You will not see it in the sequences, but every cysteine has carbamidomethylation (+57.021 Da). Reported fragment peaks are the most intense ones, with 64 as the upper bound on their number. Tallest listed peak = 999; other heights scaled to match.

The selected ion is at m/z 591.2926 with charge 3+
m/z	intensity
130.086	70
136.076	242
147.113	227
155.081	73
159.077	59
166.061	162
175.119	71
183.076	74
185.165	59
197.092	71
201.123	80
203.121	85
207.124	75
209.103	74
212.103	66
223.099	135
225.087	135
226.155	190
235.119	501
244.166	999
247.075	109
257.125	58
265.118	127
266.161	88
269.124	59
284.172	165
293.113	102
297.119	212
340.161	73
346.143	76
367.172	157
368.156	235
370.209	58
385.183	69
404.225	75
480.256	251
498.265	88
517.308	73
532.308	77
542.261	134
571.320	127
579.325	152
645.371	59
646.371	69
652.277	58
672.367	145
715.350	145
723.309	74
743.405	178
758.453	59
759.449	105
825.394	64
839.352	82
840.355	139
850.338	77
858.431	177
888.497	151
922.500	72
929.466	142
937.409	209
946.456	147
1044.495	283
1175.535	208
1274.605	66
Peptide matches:
1) QAGGAIVMDADATSSLHK	0.99
PTMs: none | Formula: C73H122N22O27S | Theoretical neutral mass: 1770.8570 Da | Matched intensity: 38% | Bond coverage: 12 of 17 | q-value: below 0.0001 | Species: Cajanus cajan | Measured neutral mass: 1770.856 Da
Peak annotations:
y_1: 147.113
y_2: 284.172
y_5: 571.320
y_6: 672.367
y_7: 743.405
y_8: 858.431
y_9: 929.466
y_10: 1044.495
y_11: 1175.535
y_12: 1274.605
b_3: 257.125
b_5: 385.183
b_6: 498.265
y_1-NH3: 130.086
y_2-H2O: 266.161
b_2-NH3: 183.076
b_4-NH3: 297.119
b_5-H2O: 367.172
b_5-NH3: 368.156
b_6-H2O: 480.256
b_7-H2O: 579.325
b_9-H2O: 825.394
int. VMD: 346.143

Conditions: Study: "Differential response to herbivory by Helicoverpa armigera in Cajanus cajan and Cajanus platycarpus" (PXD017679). Sample origin: Cajanus cajan. Conditions of this sample: material: leaf. Proteolytic enzyme: trypsin. For these measurements the instrument was Q Exactive HF.